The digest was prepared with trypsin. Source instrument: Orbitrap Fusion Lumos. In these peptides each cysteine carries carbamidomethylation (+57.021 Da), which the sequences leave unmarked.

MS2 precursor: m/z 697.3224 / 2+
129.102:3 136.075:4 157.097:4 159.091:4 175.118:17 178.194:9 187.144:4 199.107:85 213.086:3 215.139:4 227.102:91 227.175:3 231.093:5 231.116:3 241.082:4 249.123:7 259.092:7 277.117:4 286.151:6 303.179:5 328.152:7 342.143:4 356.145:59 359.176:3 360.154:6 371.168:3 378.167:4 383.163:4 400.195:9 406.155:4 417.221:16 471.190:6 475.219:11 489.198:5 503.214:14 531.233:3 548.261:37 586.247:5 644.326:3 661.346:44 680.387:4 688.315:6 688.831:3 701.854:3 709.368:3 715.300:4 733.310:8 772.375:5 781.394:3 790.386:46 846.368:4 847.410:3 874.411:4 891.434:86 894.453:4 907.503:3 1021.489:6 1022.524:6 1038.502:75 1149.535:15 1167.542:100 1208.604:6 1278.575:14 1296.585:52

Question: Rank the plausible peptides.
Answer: PEEFTEIMNQR (confidence 99%)

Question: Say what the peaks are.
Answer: 1167.542 is y9, 227.102 is b2, 891.434 is y7, 199.107 is a2, 1038.502 is y8, 356.145 is b3, 1296.585 is y10, 790.386 is y6, 661.346 is y5, 548.261 is y4, 175.118 is y1, 417.221 is y3, 1149.535 is y9-18, 503.214 is b4, 1278.575 is y10-18, 475.219 is a4, 400.195 is y3-17, 733.310 is b6, 249.123 is int(FT), 259.092 is int(EE), 328.152 is a3, 286.151 is y2-17, 360.154 is int(EFT-18), 688.315 is precursor-18^2, 303.179 is y2, 586.247 is b5-18, 772.375 is y6-18, 874.411 is y7-17, 277.117 is int(EF), 715.300 is b6-18, 378.167 is int(EFT), 241.082 is int(EE-18), 531.233 is y4-17, 644.326 is y5-17, 359.176 is int(IMN)

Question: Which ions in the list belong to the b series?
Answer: b2, b3, b4 and b6.

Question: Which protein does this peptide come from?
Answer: Hydroxymethylglutaryl-CoA synthase, mitochondrial (HMGCS2, P54868), residues 457 to 467.

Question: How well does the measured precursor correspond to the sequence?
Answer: The mass error is -3.0 ppm, as the calculated m/z is 697.3245.